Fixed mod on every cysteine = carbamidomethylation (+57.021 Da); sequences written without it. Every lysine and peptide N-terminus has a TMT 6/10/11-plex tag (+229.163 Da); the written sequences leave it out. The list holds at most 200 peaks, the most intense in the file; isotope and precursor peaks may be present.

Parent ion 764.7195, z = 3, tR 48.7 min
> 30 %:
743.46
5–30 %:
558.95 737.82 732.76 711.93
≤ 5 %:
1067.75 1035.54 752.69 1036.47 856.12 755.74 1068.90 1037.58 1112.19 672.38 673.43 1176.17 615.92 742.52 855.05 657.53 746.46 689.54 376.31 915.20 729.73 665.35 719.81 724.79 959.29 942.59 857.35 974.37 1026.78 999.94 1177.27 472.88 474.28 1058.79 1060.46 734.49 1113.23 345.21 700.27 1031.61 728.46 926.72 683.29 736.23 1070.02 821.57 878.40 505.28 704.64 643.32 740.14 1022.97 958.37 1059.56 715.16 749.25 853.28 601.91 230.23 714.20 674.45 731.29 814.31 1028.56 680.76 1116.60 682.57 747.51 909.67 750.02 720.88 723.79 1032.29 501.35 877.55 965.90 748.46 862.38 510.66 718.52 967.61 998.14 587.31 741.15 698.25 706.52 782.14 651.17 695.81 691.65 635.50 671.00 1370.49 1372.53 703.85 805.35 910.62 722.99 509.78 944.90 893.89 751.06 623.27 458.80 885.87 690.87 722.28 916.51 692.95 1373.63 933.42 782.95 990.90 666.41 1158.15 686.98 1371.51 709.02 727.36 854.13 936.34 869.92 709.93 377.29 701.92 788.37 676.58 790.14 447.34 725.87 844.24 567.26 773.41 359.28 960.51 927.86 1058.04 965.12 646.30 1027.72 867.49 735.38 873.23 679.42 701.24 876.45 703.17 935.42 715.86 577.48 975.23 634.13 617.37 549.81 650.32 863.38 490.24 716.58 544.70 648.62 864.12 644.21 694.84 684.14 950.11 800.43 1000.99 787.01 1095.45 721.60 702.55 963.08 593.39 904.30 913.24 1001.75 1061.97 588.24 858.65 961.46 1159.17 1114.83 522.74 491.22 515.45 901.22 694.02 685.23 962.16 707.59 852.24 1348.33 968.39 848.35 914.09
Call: DELKGDNM[Oxidation]YSCEK (prob. 90%)
Calculated monoisotopic mass: 2291.1382 Da; Precursor neutral mass: 2291.137 Da; Order taken from the database: D1-D6, M8-K13
Annotation: [(558.95, "b6++"), (615.92, "b7++")]

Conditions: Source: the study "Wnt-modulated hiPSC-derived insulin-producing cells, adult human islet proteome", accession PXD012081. The biological source of the sample is Homo sapiens. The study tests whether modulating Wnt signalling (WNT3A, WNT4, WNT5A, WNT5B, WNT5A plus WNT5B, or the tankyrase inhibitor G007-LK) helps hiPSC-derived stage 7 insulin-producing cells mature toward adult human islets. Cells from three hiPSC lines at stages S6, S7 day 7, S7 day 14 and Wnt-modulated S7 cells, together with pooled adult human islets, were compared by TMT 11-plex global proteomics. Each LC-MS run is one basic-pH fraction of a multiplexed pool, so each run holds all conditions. Sample conditions: run type: fraction series; material: hiPSC-derived pancreatic endocrine cells and adult pancreatic islets (mixed in TMT pool); extract: basic pH reversed-phase peptide fraction. Protein cleavage by trypsin. Spectra were acquired by CID fragmentation; the instrument was Orbitrap Fusion. MS2 resolution: low (0.5 m/z tolerance).